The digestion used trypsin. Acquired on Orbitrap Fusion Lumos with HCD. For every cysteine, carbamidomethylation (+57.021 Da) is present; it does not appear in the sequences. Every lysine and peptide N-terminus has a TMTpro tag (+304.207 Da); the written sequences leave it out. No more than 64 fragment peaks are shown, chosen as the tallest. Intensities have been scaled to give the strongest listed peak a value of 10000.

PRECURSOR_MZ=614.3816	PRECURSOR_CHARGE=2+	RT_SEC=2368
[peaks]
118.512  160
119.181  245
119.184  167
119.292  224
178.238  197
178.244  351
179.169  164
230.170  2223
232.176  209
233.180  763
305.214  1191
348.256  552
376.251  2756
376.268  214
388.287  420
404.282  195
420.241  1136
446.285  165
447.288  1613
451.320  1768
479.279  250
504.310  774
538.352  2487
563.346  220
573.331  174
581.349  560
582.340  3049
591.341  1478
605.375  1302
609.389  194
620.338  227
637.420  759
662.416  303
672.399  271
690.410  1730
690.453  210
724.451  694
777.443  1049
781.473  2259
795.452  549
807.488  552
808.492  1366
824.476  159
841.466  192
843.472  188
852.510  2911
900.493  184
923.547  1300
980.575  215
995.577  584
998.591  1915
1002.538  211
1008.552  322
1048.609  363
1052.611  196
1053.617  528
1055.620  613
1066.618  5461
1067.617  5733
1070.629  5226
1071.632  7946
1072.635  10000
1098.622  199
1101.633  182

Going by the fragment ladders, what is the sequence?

Precursor at m/z 614.3816 and 2+, hence neutral mass 1226.749 Da.

y series read C-terminus first; origin at water plus a proton (19.018):
y1 451.320: +432.302 = K(+304.21)
y2 538.352: +87.032 = S
y3 637.420: +99.068 = V
y4 724.451: +87.031 = S
y5 781.473: +57.022 = G
y6 852.510: +71.037 = A
From the end of the y ladder to the whole peptide (MH+): 375.25 = A with the terminal +304.21

b ladder from the N-terminus, baseline proton = 1.007:
b1 376.251: +375.244 = A with the terminal +304.21
b2 447.288: +71.037 = A
b3 504.310: +57.022 = G
b4 591.341: +87.031 = S
b5 690.410: +99.069 = V
b6 777.443: +87.033 = S
From: last b ion; to: whole peptide (MH+ - H2O); difference: 432.30 = K(+304.21)

With a calculated mass of 1226.748 Da, AAGSVSK is the matched peptide.

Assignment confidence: 99%
Labelled peaks: whole tag at 305.214 | a1 at 348.256 | b1 at 376.251 | b2 at 447.288 | y1 at 451.320 | b3 at 504.310 | y2 at 538.352 | a4 at 563.346 | b4-H2O at 573.331 | b4 at 591.341 | precursor-H2O^2 at 605.375 | y3 at 637.420 | a5 at 662.416 | b5-H2O at 672.399 | b5 at 690.410 | y4 at 724.451 | b6 at 777.443 | y5 at 781.473 | y6 at 852.510